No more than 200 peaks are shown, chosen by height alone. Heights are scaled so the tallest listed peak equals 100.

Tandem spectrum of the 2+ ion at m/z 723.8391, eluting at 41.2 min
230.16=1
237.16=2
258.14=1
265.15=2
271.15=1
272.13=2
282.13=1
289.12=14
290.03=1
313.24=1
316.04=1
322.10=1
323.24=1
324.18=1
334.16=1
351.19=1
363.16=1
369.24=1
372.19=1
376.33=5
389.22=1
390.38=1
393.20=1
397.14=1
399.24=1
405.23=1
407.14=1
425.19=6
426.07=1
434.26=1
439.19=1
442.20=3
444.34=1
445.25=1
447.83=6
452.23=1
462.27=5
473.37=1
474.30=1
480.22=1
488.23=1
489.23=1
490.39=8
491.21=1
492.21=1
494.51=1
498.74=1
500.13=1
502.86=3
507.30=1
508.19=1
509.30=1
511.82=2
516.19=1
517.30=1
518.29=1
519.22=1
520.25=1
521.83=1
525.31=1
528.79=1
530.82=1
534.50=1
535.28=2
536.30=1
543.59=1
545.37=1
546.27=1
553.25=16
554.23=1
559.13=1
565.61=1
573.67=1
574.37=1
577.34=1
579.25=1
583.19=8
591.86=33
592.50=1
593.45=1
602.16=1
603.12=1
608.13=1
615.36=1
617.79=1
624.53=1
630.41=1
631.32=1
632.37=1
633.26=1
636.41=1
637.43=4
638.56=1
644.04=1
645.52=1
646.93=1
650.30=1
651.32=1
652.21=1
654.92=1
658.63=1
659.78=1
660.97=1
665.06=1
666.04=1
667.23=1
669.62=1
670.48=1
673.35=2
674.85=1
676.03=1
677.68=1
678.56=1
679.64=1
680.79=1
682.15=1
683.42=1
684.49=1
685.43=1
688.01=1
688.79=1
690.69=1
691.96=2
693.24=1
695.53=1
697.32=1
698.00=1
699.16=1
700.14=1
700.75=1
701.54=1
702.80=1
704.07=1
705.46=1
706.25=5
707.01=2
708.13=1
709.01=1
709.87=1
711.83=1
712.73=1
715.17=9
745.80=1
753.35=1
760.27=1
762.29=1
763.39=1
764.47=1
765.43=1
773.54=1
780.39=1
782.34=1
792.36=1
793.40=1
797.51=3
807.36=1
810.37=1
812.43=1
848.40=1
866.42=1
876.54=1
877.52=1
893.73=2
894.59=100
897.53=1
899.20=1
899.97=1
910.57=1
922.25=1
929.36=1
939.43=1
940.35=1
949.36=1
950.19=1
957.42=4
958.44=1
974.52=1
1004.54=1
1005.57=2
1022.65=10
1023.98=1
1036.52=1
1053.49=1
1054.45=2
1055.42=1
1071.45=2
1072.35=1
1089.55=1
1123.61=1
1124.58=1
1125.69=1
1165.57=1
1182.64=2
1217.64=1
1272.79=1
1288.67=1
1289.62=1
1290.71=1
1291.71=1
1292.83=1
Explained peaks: a2 = 237.16; y1 = 376.33; b3 = 425.19; b3+i = 426.07; y5^2 = 447.83; y2 = 490.39; y2+i = 491.21; y6^2 = 511.82; b4-H2O = 535.28; b4-H2O+i = 536.30; b4 = 553.25; b4+i = 554.23; y7^2 = 591.86; y3 = 637.43; y3+i = 638.56; parent-H2O^2 = 715.17; y4 = 797.51; y5 = 894.59; b7 = 957.42; b7+i = 958.44; y6 = 1022.65; b8 = 1071.45; b8+i = 1072.35; y7 = 1182.64
Call: TYC(cam)QPC(cam)FNK(tmt) [confident, 99%]
Mods: carbamidomethylation on C3, carbamidomethylation on C6 and a TMT 6/10/11-plex tag on K9
Precursor error: +0.1 ppm
Backbone bonds with an ion: 7 of 8
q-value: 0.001
From protein: Leupaxin (LPXN, O60711)
Species: Homo sapiens
Order not fixed by the main ion series: T1-Y2

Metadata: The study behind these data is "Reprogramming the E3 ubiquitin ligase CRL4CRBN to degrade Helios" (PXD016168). Species: Homo sapiens. Sample conditions: run type: fraction series; strain: Jurkat; material: cells; health: T-cell acute lymphoblastic leukemia cell line; time: 4 hours; tmt channels: vehicle (DMSO) x3, ALV1 1 µM, ALV2 1 µM; fraction: 14. The protein sample was treated with trypsin for digestion. Peptides were fragmented with CID and the spectra were recorded on Orbitrap Fusion Lumos. Expect fragment mass errors of up to 0.5 m/z.